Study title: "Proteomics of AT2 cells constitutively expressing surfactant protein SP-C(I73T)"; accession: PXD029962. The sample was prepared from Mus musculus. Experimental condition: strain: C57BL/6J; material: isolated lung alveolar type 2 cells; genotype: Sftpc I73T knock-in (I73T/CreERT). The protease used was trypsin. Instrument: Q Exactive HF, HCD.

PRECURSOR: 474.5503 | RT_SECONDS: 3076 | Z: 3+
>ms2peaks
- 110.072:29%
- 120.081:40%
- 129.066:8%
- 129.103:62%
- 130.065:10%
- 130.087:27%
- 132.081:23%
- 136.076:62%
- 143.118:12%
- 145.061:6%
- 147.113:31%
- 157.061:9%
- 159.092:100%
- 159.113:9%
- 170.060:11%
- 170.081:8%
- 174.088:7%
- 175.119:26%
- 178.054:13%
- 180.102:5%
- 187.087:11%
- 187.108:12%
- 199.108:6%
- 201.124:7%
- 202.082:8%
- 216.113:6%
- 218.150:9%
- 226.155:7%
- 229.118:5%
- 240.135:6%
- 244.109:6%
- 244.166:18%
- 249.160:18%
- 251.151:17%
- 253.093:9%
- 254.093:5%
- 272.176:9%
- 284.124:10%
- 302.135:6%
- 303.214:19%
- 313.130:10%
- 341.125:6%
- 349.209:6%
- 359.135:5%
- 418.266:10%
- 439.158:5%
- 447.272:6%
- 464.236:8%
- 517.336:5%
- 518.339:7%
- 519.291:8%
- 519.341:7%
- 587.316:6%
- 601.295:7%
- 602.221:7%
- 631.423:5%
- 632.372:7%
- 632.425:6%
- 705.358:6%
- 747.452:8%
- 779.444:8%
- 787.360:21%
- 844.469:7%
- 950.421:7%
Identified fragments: [(147.113, "y1"), (349.209, "y3"), (464.236, "y4"), (601.295, "y5"), (787.360, "y7"), (950.421, "y8"), (359.135, "b3"), (129.103, "y1-H2O"), (130.087, "y1-NH3"), (341.125, "b3-H2O"), (145.061, "a2"), (439.158, "int GEHD"), (110.072, "immonium H"), (136.076, "immonium Y"), (159.092, "immonium W")]
Sequences that fit: {"DGWLYGEHDTTK": "99%"}
Calculated monoisotopic mass: 1420.6259 Da | Precursor error: +2.2 ppm | Explained intensity: 44% | Bond coverage: 7 of 11 | Source protein: BAR/IMD domain-containing adapter protein 2-like 1 (Baiap2l1, Q9DBJ3) | Residues: 377-388 | Order taken from the database: D1-W3, G6-E7